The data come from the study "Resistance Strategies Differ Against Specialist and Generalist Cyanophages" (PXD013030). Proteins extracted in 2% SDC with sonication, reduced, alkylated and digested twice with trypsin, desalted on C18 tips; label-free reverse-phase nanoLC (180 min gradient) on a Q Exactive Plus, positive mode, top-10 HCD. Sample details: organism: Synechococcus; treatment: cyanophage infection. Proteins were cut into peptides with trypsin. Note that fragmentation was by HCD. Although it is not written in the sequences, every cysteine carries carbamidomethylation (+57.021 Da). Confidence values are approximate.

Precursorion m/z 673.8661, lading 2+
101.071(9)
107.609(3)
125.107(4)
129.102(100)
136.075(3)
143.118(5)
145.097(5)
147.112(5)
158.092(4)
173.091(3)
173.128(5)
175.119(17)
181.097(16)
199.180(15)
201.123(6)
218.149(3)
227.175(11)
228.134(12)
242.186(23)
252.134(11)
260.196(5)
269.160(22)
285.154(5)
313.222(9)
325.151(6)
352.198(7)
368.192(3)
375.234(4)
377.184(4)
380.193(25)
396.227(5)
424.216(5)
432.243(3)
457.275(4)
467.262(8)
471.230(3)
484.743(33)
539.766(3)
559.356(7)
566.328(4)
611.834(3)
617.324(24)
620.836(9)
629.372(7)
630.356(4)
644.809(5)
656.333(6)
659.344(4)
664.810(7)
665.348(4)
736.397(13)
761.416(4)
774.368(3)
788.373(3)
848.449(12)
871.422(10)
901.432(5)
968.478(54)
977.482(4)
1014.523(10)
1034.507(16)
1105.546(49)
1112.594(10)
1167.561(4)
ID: LKAGESSDALTVR 99%
Intensity explained: 26%; Backbone bonds with an ion: 9 of 12; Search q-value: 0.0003; Neutral mass: 1345.718 Da
Assignments: 175.119: y1+, 375.234: y3+, 559.356: y5+, 761.416: y7+, 848.449: y8+, 977.482: y9+, 1034.507: y10+, 1105.546: y11+, 617.324: y12++, 242.186: b2+, 313.222: b3+, 788.373: b8+, 158.092: y1-NH3+, 665.348: parent-NH3++